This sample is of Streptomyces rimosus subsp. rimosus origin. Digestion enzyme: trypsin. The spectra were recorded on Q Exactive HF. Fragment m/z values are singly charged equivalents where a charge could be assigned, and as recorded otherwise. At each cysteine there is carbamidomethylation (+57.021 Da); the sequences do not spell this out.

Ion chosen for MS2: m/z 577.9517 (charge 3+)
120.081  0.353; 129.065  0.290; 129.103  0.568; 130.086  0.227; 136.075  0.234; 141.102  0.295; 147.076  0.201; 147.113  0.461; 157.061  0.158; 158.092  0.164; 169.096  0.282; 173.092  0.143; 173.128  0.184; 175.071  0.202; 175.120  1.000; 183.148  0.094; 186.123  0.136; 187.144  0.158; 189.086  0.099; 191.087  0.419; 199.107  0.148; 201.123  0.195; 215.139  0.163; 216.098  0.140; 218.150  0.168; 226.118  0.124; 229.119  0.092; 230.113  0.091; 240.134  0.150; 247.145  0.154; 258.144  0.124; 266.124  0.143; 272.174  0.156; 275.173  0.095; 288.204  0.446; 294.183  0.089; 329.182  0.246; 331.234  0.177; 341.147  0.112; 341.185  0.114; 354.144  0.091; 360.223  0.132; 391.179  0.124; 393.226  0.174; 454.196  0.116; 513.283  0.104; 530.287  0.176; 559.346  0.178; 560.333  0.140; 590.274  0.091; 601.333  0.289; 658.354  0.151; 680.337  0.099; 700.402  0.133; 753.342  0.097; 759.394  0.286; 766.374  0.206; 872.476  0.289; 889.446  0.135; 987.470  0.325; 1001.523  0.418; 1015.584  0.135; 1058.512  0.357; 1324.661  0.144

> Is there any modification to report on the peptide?
None.

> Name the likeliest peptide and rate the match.
SSSQQNVELTQHFAR
Reliability: very high
Also possible: none found

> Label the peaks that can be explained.
| m/z | ion |
|---|---|
| 120.08 | imm(F) |
| 147.08 | a2 |
| 157.06 | b2-H2O |
| 158.09 | y1-NH3 |
| 175.07 | b2 |
| 175.12 | y1 |
| 393.23 | y3 |
| 530.29 | y4 |
| 759.39 | y6 |
| 872.48 | y7 |
| 1001.52 | y8 |

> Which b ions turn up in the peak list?
b2.

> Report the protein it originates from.
Methionine--tRNA ligase (metG, A0ABY3Z3T8), residues 95 to 109.

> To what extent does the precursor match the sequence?
m/z calculated: 577.9518. Resulting error: -0.2 ppm.

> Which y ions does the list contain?
y1, y3, y4, y6, y7 and y8.